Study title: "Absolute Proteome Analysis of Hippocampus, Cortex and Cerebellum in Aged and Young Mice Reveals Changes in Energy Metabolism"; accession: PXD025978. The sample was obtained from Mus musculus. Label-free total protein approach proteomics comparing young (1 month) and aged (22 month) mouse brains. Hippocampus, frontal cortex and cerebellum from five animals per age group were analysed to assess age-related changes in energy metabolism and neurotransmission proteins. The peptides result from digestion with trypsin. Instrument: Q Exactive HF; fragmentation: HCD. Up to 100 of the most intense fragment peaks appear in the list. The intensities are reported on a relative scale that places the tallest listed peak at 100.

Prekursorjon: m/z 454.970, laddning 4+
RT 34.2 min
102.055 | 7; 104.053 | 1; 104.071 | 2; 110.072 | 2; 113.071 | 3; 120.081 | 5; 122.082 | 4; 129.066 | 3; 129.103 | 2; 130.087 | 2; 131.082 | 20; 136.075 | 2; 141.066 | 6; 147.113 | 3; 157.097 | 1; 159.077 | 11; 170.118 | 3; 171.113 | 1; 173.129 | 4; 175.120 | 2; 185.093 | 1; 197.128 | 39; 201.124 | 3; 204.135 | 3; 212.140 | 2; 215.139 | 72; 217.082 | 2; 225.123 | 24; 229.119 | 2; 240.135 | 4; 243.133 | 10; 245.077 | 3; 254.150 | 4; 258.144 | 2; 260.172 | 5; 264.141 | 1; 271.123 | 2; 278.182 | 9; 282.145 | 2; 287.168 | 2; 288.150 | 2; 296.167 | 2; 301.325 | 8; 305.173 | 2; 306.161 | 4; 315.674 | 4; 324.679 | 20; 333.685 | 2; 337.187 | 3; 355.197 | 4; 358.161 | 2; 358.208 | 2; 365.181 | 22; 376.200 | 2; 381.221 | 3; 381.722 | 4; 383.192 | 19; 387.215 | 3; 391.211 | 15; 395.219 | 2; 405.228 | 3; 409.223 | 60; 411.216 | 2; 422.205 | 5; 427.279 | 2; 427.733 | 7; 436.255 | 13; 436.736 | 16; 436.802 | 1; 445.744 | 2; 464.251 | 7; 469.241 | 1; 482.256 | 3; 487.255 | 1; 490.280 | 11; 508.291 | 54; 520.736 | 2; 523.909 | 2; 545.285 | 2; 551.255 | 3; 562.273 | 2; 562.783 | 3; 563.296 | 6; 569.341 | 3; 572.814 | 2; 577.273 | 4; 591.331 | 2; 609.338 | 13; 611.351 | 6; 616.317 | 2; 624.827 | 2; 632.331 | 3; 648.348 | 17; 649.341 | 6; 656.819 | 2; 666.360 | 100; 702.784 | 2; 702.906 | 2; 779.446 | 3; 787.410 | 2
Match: IDEFPRHGSNLEAM[Oxidation]GK
P(correct): 90%
Mods: oxidation on M14
Share of listed intensity explained: 7%
Bond coverage: 8 of 15
Precursor neutral mass: 1815.851 Da
Residues the ladder does not order: I1-D2, P5-N10, A13-M14
Fragment assignments:
102.06: Imm-E
104.05: Imm-M
110.07: Imm-H
120.08: Imm-F
129.10: y1-H2O
130.09: y1-NH3
147.11: y1
201.12: a2
204.14: y2
229.12: b2
358.16: b3
358.21: y4-CH4SO
422.21: y4
487.26: y5-CH4SO
551.26: y5
577.27: b10++
624.83: y12-CH4SO++
656.82: y12++